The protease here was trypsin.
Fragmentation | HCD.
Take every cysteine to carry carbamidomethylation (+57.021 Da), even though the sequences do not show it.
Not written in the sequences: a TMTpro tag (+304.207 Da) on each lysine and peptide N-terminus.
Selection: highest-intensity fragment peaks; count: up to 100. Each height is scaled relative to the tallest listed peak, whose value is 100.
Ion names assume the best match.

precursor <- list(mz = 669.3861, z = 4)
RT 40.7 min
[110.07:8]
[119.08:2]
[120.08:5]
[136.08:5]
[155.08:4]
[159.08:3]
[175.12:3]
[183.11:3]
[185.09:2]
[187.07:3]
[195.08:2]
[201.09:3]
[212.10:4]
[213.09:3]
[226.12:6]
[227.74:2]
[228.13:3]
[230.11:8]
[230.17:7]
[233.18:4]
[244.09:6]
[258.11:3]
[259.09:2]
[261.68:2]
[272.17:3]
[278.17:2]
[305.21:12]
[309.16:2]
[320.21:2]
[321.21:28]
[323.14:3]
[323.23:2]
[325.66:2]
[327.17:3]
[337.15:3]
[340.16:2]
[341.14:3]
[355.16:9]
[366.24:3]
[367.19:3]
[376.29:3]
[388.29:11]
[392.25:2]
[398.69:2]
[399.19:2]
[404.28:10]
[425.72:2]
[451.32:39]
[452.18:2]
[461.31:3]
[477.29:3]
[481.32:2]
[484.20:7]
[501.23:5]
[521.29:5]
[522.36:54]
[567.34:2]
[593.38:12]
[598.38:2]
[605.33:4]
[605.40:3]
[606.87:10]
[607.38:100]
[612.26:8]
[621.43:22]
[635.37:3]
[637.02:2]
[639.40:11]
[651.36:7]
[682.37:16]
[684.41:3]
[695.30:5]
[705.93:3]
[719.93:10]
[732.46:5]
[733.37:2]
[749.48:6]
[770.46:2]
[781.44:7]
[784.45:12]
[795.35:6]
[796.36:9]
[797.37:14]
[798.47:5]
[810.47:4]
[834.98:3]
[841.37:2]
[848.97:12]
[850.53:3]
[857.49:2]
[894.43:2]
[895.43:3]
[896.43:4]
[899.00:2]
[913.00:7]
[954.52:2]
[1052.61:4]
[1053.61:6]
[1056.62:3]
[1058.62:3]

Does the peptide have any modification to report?
Modifications to report: none.

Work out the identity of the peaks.
y_1 +K (451.32); y_2 +A (522.36); y_2²⁺ (261.68); y_3 +V (621.43); y_4 +Q (749.48); y_5 +T (850.53); b_1 +V (404.28); b_2 +Y (567.34); b_3 +D (682.37); b_4 +V (781.44); b_5²⁺ +K (607.38); b_7²⁺ +PG (684.41); b_8²⁺ +A (719.93); b_9²⁺ +E (784.45); b_10²⁺ +E (848.97); b_11²⁺ +Q (913.00); y_4-NH3 (732.46); b_12-H2O²⁺ (954.52); a_1 (376.29); internal PG (155.08); internal AE (201.09); internal QT-H2O (212.10); internal PGA (226.12); internal QV (228.13); internal QT (230.11); internal EQ (258.11); internal EE (259.09); internal PGAE (355.16); internal PGAEE (484.20); internal PGAEEQ (612.26); internal YDVK (810.47); imm Y (136.08); tag ion (305.21)

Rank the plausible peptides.
VYDVKPGAEEQTQVAK [almost certain, 99%]

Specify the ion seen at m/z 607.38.
You are looking at b_5²⁺ at m/z 607.38, which corresponds to the first 5 residues (VYDVK), charge 2+.